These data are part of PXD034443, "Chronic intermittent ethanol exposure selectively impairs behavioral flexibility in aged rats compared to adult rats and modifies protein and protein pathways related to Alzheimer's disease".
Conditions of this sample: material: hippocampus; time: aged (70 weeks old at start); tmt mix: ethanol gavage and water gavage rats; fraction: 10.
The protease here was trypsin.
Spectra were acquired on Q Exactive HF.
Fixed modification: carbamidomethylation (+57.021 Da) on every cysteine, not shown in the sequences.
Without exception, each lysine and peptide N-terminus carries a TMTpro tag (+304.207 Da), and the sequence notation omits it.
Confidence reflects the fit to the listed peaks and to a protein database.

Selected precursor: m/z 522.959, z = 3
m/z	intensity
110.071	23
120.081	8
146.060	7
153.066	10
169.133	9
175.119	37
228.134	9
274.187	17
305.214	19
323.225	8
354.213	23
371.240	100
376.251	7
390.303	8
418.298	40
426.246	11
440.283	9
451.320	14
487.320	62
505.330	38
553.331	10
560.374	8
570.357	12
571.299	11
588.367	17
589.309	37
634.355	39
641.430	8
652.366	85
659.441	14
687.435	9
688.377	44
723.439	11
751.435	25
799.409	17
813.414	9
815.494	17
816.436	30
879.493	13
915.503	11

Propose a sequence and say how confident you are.
LSM(ox)VQVW(diox)PVR [90%]

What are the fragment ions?
175.119 y1 | 228.134 internal VQ | 274.187 y2 | 305.214 cleaved tag | 354.213 y3-NH3 | 371.240 y3 | 390.303 a1 | 418.298 b1 | 487.320 b2-H2O | 505.330 b2 | 571.299 y4-H2O | 588.367 b3-CH4SO | 589.309 y4 | 634.355 b3-H2O | 652.366 b3 | 687.435 b4-CH4SO | 688.377 y5 | 723.439 a4 | 751.435 b4 | 799.409 y6-NH3 | 815.494 b5-CH4SO | 816.436 y6 | 879.493 b5 | 915.503 y7